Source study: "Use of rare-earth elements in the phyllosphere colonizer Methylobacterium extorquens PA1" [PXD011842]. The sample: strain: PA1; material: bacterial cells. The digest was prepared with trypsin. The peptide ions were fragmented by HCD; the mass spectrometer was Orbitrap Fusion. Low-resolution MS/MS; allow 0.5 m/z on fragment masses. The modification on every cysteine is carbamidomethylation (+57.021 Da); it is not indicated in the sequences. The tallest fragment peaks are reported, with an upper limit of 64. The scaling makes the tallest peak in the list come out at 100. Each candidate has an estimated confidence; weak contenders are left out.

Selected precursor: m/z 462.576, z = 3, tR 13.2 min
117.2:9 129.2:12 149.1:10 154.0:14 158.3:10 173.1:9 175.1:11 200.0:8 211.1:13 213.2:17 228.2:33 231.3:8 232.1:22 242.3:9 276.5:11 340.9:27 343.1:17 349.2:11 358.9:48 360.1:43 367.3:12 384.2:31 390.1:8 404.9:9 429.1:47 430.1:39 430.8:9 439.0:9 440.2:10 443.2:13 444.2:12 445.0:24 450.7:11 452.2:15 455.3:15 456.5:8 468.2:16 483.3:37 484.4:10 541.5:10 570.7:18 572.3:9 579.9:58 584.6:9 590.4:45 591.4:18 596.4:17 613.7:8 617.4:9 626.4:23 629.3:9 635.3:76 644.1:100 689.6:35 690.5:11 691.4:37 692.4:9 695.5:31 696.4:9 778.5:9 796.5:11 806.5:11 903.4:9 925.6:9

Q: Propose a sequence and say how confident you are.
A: {"VQRVPDTETQGR": "99%"}

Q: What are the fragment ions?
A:
- 175.1: y1
- 232.1: y2
- 231.3: y4^2
- 590.4: y5
- 691.4: y6
- 806.5: y7
- 903.4: y8
- 452.2: y8^2
- 579.9: y10^2
- 644.1: y11^2
- 228.2: b2
- 384.2: b3
- 483.3: b4
- 242.3: b4^2
- 695.5: b6
- 796.5: b7
- 925.6: b8
- 572.3: y5-18
- 211.1: b2-17
- 367.3: b3-17
- 443.2: y4-18 or y8-18^2
- 484.4: b4 13C
- 591.4: y5 13C
- 692.4: y6 13C
- 696.4: b6 13C